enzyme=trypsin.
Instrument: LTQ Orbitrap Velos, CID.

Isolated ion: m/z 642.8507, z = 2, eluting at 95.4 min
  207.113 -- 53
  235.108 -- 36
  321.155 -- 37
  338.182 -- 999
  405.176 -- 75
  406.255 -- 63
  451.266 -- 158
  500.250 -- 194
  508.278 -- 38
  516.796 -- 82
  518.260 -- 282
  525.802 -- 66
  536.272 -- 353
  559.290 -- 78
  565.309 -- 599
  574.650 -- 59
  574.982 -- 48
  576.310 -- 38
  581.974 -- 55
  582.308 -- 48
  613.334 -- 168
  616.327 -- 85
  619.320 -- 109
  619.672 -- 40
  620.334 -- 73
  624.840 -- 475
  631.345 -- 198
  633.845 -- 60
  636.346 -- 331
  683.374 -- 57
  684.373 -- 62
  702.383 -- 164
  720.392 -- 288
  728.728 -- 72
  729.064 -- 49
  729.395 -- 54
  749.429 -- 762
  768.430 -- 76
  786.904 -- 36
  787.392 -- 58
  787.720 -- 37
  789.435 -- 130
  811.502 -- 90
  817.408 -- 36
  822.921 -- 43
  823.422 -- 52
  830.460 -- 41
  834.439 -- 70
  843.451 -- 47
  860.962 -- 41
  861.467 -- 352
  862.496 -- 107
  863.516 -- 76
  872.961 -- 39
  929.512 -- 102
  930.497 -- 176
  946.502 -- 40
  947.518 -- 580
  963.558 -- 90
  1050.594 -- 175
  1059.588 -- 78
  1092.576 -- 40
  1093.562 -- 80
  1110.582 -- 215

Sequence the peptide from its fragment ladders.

Precursor m/z = 642.8507, charge = 2+, neutral mass = 1283.687 Da.

We read the y series from the C-terminus, starting from water plus a proton (19.018):
y2 338.182: +319.164 = perhaps R + Y (order unknown)
y3 451.266: +113.084 = L/I
y4 565.309: +114.043 = N
y5 636.346: +71.037 = A
y6 749.429: +113.083 = L/I
y8 963.558: +214.129 = perhaps L/I + T (order unknown)
y9 1050.594: +87.036 = S
Intact peptide (MH+) less the final y ion: 234.10 = perhaps A + Y, or F + S, or H + P (order unknown)

b series from the N-terminal end, starting value H+ (1.007):
b2 235.108: +234.101 = perhaps A + Y, or F + S, or H + P (order unknown)
b ion 536.272: +301.164 = an unassigned stretch
b ion 720.392: +184.120 = perhaps A + L/I (order unknown)
b ion 834.439: +114.047 = N
b ion 947.518: +113.079 = L/I
b ion 1110.582: +163.064 = Y
Beyond the last b ion, up to the whole peptide (MH+, less water): 156.10 = R

Reading, N- to C-terminus: {234.101}S{214.129}LANLYR (unresolved stretches are given as masses). I and L are not distinguished.

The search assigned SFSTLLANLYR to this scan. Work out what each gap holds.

- SF: calculated 234.100, observed 234.101
- TL: calculated 214.132, observed 214.129
Its calculated mass is 1283.687 Da, and the precursor gives 1283.687.

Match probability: 99%
What each peak is:
ion	m/z
y2	338.182
y3	451.266
y4	565.309
y5	636.346
y6	749.429
y8	963.558
y9	1050.594
y9++	525.802
b2	235.108
b5	536.272
b7	720.392
b8	834.439
b9	947.518
b10	1110.582
y2-NH3	321.155
y5-NH3	619.320
y9-H2O++	516.796
b4-H2O	405.176
b5-H2O	518.260
b6-H2O	631.345
b7-H2O	702.383
b8-NH3	817.408
b9-H2O	929.512
b9-NH3	930.497
b10-H2O	1092.576
b10-NH3	1093.562
a2	207.113
a5	508.278
precursor-H2O++	633.845